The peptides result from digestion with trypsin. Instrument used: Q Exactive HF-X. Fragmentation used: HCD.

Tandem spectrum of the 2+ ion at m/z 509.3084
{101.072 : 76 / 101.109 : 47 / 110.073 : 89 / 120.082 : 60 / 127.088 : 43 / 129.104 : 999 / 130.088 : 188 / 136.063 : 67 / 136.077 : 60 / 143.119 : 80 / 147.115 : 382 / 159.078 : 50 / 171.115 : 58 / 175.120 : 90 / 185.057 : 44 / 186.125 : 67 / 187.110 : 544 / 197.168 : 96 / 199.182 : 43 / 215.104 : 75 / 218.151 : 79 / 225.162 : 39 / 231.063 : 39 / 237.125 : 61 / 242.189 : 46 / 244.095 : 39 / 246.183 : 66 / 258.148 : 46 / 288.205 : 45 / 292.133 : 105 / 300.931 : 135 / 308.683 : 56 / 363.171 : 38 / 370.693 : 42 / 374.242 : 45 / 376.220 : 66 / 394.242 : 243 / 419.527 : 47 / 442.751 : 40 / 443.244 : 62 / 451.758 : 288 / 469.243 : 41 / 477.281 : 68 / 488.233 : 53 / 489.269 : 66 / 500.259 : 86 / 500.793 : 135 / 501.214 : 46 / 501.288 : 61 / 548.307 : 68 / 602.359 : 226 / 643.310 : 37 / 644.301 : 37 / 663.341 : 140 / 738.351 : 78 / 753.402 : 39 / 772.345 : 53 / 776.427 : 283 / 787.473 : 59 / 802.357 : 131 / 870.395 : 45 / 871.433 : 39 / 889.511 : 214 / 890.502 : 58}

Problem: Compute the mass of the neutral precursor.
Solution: 1016.602 Da, calculated as (m/z − 1.00728) × 2.

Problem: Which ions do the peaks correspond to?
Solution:
101.072 → Q immonium
101.109 → a(1)
129.104 → y(1)-H2O
130.088 → y(1)-NH3
147.115 → y(1)
225.162 → b(2)-NH3
242.189 → b(2)
258.148 → y(2)-NH3
376.220 → y(3)
500.793 → precursor-NH3(2+)
548.307 → y(5)
663.341 → y(6)
776.427 → y(7)
889.511 → y(8)

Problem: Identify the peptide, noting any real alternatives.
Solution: {"KLIDTATQK": 0.99}

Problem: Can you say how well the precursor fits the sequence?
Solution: The calculated m/z is 509.3006, so the error is +15.4 ppm.

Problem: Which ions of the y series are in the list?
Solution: y1, y3, y5, y6, y7 and y8.